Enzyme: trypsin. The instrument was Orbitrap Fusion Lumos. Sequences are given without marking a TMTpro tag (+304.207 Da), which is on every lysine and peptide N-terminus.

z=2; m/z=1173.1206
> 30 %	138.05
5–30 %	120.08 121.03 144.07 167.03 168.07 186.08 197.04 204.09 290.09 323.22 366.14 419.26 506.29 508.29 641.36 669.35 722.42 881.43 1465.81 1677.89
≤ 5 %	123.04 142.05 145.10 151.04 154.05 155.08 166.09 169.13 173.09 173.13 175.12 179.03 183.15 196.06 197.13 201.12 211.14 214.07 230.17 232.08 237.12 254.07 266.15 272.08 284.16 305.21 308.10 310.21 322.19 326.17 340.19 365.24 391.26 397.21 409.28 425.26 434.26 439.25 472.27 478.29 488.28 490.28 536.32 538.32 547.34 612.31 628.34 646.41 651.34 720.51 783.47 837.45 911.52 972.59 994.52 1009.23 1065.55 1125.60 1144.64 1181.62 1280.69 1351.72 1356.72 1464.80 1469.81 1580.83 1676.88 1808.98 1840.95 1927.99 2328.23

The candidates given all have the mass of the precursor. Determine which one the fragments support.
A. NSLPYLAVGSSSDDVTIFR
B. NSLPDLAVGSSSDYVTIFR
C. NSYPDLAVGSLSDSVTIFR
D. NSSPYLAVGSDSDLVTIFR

Final answer: C, NSYPDLAVGSLSDSVTIFR. Tally of matched b and y ions: 5 for A, 5 for B, 16 for C and 7 for D.

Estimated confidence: 99%
Annotation:
| m/z | ion |
|---|---|
| 120.08 | Imm-F |
| 175.12 | y1 |
| 305.21 | tag ion |
| 322.19 | y2 |
| 391.26 | a1 |
| 419.26 | b1 |
| 478.29 | a2 |
| 488.28 | b2-H2O |
| 506.29 | b2 |
| 536.32 | y4 |
| 641.36 | a3 |
| 651.34 | b3-H2O |
| 669.35 | b3 |
| 722.42 | y6 |
| 837.45 | y7 |
| 881.43 | b5 |
| 994.52 | b6 |
| 1065.55 | b7 |
| 1181.62 | y11 |
| 1280.69 | y12 |
| 1351.72 | y13 |
| 1464.80 | y14 |
| 1676.88 | y16 |